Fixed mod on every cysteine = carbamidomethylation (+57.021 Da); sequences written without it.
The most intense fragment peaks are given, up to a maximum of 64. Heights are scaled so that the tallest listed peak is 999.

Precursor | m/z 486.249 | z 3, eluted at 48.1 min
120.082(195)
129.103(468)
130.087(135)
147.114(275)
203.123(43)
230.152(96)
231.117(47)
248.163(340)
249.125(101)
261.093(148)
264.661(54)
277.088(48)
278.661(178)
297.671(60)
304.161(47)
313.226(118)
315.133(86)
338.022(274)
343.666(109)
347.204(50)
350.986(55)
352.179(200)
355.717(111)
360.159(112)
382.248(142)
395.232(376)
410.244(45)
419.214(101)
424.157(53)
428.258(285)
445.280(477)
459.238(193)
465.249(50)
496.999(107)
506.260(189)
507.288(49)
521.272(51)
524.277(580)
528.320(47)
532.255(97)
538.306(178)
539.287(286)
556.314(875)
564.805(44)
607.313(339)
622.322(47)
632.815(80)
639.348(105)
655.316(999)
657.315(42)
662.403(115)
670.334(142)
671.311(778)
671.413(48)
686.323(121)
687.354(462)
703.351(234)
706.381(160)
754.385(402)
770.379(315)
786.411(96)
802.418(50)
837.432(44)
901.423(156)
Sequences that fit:
- KLADQM[+15.9949]VMEFTK [95%]
PTMs: oxidation on M6 | Calculated monoisotopic mass: 1455.7102 Da | From protein: Cilia- and flagella-associated protein 45 (CFAP45, Q9UL16) | Residues: 334-345
Marked peaks: Imm-F = 120.082; y1-H2O = 129.103; y1-NH3 = 130.087; y1 = 147.114; internal VM-CO = 203.123; y2-H2O = 230.152; internal VM = 231.117; y2 = 248.163; internal FT = 249.125; internal ME = 261.093; b5^2 = 278.661; b3 = 313.226; internal ADQ = 315.133; b6-NH3^2 = 343.666; b6^2 = 352.179; internal VME = 360.159; y3 = 395.232; b4-H2O = 410.244; b4 = 428.258; y4-H2O = 506.260; y4 = 524.277; a5 = 528.320; b5-H2O = 538.306; b5-NH3 = 539.287; b5 = 556.314; b6-CH4SO = 639.348; y5 = 655.316; b6-NH3 = 686.323; b6 = 703.351; y6 = 754.385; b7 = 802.418; y7 = 901.423

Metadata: Taxon: Homo sapiens. MS2 fragmentation method: HCD.